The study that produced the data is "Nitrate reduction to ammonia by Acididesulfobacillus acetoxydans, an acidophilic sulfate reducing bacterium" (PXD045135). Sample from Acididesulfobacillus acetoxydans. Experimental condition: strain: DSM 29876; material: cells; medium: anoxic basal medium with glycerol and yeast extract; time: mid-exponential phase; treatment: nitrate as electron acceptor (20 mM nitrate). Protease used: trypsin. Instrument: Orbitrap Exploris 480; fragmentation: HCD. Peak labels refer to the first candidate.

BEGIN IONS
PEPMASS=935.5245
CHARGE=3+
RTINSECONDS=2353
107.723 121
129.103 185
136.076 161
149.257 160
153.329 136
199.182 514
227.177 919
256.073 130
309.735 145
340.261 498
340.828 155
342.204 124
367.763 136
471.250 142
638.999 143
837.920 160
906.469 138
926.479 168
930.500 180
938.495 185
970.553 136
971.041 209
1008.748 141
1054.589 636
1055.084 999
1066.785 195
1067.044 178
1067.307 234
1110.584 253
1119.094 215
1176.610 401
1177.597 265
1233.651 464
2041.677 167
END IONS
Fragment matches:
y19(2+) 1054.589
y20(2+) 1119.094
y21(2+) 1176.610
b2 227.177
b3 340.261
y1-H2O 129.103
y20-NH3(2+) 1110.584
a2 199.182
internal LLD 342.204
internal LLDE 471.250
y19(2+) 13C 1055.084
Interpretation: LLLLDEPAAGLNQDEKNQLVELIQK (prob. 60%)
Precursor neutral mass: 2803.552 Da